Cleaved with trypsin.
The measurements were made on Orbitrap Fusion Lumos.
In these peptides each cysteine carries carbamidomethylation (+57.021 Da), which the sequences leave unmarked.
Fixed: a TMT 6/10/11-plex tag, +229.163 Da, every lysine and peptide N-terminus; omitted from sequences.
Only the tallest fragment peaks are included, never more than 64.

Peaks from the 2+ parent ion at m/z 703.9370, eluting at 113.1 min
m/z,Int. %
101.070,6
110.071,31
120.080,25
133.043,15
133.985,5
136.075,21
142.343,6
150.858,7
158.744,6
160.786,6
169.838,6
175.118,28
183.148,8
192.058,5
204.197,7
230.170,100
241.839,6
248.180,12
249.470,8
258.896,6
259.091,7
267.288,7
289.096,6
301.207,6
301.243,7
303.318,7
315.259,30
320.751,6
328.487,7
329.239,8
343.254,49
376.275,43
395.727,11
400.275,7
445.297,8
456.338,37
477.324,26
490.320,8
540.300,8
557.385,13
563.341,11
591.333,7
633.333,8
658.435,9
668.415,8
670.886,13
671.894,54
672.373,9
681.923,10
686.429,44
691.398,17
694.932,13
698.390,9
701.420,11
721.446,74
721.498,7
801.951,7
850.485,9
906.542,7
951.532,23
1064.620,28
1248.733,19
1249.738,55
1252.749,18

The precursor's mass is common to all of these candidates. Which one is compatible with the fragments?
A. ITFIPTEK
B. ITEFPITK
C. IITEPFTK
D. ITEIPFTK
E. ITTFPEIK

Answer: C

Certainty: almost certain
Assignments: immonium F (120.080), cleaved tag (230.170), a1 (315.259), b1 (343.254), y1 (376.275), b2 (456.338), y2 (477.324), b3 (557.385), a4 (658.435), b4-H2O (668.415), b4 (686.429), p-H2O++ (694.932), y4 (721.446), y5 (850.485), y6 (951.532), y7 (1064.620)